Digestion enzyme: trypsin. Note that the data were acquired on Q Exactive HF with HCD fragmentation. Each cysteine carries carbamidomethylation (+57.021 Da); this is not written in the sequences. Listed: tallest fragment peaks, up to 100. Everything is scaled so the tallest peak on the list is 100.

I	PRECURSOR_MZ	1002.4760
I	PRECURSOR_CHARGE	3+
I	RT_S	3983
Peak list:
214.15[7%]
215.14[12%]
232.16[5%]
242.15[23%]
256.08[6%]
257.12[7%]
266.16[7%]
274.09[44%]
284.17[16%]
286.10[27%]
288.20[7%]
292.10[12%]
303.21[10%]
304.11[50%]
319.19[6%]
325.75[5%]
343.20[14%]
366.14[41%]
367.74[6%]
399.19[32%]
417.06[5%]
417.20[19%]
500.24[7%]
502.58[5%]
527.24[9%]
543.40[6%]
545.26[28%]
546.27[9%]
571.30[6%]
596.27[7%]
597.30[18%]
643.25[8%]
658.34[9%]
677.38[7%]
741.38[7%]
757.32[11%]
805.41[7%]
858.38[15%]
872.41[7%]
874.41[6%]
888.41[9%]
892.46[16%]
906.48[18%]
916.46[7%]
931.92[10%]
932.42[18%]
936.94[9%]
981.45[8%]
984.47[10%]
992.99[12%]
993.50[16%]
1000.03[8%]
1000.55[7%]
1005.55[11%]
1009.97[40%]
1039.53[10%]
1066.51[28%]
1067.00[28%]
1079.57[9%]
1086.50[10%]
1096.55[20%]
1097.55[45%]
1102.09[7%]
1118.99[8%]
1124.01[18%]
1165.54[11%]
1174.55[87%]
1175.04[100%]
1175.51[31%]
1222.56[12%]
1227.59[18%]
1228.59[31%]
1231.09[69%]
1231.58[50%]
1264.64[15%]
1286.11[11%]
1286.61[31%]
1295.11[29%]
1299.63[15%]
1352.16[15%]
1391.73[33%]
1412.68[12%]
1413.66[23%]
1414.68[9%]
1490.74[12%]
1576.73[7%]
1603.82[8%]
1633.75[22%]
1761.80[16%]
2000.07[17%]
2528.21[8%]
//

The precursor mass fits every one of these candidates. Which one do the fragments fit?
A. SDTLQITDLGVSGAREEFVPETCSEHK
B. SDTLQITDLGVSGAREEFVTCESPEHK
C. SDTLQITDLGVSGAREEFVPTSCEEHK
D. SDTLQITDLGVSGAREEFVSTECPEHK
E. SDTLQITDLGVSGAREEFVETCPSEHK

Result: E, SDTLQITDLGVSGAREEFVETCPSEHK.

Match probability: 0.99
Assigned peaks: 266.16: y2-H2O | 284.17: y2 | 286.10: b3-H2O | 304.11: b3 | 343.20: internal TLQ | 399.19: b4-H2O | 417.20: b4 | 500.24: y4 | 527.24: b5-H2O | 545.26: b5 | 597.30: y5 | 658.34: b6 | 741.38: b7-H2O | 757.32: y6 | 858.38: y7 | 874.41: b8 | 888.41: y15²⁺ | 931.92: y16²⁺ | 932.42: y16²⁺ 13C | 981.45: y17²⁺ | 1009.97: y18²⁺ | 1066.51: y19²⁺ | 1086.50: y9 | 1124.01: y20²⁺ | 1165.54: y21-H2O²⁺ | 1174.55: y21²⁺ | 1222.56: y22-NH3²⁺ | 1231.09: y22²⁺ | 1286.11: y23-H2O²⁺ | 1286.61: y23-NH3²⁺ | 1295.11: y23²⁺